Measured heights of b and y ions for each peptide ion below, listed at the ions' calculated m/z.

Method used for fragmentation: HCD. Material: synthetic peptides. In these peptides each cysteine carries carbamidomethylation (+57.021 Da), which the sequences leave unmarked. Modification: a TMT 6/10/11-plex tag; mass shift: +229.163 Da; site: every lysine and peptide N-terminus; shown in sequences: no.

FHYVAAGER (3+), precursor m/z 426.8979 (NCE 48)
175.119 300 y1
257.652 50 b2 2+
304.162 20 y2
361.183 50 y3
377.239 999 b1
432.220 90 y4
503.257 180 y5
514.298 370 b2
602.326 50 y6

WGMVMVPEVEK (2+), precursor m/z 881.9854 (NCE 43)
376.276 769 y1
416.250 470 b1
473.271 789 b2
505.318 370 y2
604.311 999 b3
604.387 140 y3
674.364 60 y10 2+
703.380 869 b4
733.429 50 y4
830.482 609 y5
834.420 490 b5
929.551 50 y6
933.489 90 b6
1060.591 30 y7

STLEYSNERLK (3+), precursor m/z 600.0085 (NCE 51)
317.202 440 b1
323.234 60 y3 2+
376.276 699 y1
387.755 10 y4 2+
418.250 939 b2
489.360 430 y2
531.334 659 b3
569.825 30 y7 2+
645.461 30 y3
660.377 999 b4
823.440 140 b5
910.472 90 b6
975.578 40 y6
1024.515 50 b7
1138.642 40 y7
1153.557 40 b8
1267.684 40 y8

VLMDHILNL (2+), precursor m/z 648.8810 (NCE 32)
246.145 40 y2
329.239 10 b1
359.229 20 y3
413.228 999 b5 2+
442.323 10 b2
469.770 360 b6 2+
526.312 120 b7 2+
573.363 10 b3
583.334 90 b8 2+
688.390 140 b4
825.449 120 b5
938.533 20 b6

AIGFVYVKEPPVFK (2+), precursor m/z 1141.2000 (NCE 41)
301.207 599 b1
376.276 500 y1
414.291 280 b2
471.313 400 b3
523.344 390 y2
618.381 619 b4
622.413 70 y3
668.923 100 b8 2+
701.447 40 y8 2+
717.450 480 b5
719.465 360 y4
733.445 100 b9 2+
781.971 40 b10 2+
816.518 999 y5
880.513 460 b6
945.561 40 y6
979.581 190 b7
1336.839 100 b8

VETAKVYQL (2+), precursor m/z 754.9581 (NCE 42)
132.102 10 y1
260.160 50 y2
329.239 769 b1
423.224 20 y3
458.281 899 b2
494.316 999 b5 2+
543.850 599 b6 2+
559.329 609 b3
625.381 440 b7 2+
630.366 559 b4
689.411 210 b8 2+
879.550 150 y5
950.587 100 y6
987.624 70 b5
1051.635 100 y7
1086.692 30 b6
1180.677 120 y8

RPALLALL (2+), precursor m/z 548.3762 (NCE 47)
132.102 310 y1
245.186 270 y2
334.226 879 b4 2+
386.271 719 b1
390.768 999 b5 2+
426.287 270 b6 2+
483.324 140 b2
554.361 220 b3
667.445 579 b4
780.529 380 b5
851.566 140 b6

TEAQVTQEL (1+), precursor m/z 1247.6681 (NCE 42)
132.102 20 y1
331.218 350 b1
460.260 999 b2
531.298 659 b3
659.356 619 b4
758.425 90 b5
859.472 30 b6

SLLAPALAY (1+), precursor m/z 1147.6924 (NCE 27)
317.202 20 b1
430.286 90 b2
534.292 100 y5
543.370 340 b3
605.329 30 y6
614.407 999 b4
711.460 20 b5
782.497 140 b6
895.581 220 b7
966.619 200 b8